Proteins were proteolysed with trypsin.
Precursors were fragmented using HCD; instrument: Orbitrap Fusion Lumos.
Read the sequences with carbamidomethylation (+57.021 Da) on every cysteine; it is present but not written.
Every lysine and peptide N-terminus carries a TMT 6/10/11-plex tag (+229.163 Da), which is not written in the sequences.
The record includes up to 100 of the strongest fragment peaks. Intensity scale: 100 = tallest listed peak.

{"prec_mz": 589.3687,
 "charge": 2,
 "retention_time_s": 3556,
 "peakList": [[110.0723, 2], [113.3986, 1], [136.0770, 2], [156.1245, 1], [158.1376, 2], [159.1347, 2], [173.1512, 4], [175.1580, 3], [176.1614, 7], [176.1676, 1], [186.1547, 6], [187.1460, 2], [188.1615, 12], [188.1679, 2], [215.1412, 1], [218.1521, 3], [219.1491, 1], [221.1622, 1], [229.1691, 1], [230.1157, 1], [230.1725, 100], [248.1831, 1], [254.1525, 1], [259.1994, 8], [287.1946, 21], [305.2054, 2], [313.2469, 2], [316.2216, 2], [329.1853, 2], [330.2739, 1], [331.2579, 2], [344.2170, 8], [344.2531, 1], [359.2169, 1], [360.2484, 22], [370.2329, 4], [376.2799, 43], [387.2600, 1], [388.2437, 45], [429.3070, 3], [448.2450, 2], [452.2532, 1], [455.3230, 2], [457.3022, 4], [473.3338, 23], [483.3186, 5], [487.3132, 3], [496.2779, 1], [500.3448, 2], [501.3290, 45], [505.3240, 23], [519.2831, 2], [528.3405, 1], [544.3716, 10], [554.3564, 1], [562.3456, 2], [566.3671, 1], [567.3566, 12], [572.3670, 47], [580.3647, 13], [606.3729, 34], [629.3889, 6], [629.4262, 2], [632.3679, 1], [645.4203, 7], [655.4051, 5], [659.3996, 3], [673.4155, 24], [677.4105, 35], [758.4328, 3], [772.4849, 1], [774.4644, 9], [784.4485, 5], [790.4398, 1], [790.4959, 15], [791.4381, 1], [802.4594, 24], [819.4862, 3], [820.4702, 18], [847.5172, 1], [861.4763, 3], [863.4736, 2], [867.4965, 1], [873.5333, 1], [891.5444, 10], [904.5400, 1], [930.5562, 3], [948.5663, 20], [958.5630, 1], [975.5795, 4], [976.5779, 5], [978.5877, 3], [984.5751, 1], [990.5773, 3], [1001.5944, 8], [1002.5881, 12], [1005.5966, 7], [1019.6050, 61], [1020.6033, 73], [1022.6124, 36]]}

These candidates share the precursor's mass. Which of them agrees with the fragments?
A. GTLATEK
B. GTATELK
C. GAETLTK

Answer: A
Matching b and y ions: 12 for A, 6 for B and 4 for C.

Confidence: very strong, 99%
Explained peaks:
whole tag 230.17
b4 572.37
b3 501.33
b2 388.24
y1 376.28
y4 677.41
y3 606.37
b5 673.42
b6 802.46
a3 473.33
y2 505.32
a2 360.25
b1 287.19
y5 790.50
p-H2O^2 580.36
a4 544.37
y6 891.54
a6 774.46
a1 259.20
a5 645.42
b5-H2O 655.41
b6-H2O 784.45
b3-H2O 483.32
b2-H2O 370.23
y2-H2O 487.31
y4-H2O 659.40
TL-CO internal 187.15
b4-H2O 554.36
TL internal 215.14
y6-H2O 873.53
y5-H2O 772.48